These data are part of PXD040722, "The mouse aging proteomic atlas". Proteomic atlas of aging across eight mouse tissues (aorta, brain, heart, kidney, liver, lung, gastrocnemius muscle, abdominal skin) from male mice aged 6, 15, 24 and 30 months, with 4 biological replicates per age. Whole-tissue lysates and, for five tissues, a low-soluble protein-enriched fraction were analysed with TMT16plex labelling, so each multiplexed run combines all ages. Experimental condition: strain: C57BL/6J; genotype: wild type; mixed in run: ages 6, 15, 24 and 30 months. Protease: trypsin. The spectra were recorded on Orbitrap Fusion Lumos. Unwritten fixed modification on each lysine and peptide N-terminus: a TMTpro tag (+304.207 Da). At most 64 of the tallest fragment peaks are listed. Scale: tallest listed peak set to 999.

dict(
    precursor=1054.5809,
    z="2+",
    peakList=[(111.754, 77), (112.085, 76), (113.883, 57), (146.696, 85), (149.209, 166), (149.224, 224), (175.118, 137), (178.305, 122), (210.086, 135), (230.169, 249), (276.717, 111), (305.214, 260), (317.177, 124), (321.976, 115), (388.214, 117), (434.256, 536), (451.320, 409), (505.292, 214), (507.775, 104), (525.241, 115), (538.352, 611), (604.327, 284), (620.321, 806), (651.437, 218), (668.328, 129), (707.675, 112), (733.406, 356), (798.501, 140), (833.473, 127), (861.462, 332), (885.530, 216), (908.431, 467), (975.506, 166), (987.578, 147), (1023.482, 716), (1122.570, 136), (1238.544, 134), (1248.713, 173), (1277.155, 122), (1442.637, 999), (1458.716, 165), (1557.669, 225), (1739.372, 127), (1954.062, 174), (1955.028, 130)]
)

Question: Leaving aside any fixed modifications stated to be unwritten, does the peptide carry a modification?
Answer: No modification to report.

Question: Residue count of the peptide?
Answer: Peptide length = 13 residues.

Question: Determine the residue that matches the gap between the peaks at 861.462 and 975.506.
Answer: A difference of 114.044 is observed; it matches asparagine (N), residue mass 114.043.

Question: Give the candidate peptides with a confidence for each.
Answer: EADIQNFTSFISK
Certainty: 0.99

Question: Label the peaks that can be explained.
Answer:
mz,ion
620.32,b3
538.35,y2
434.26,b1
451.32,y1
733.41,b4
861.46,b5
305.21,whole tag
651.44,y3
885.53,y5
505.29,b2
975.51,b6
798.50,y4
1122.57,b7
833.47,a5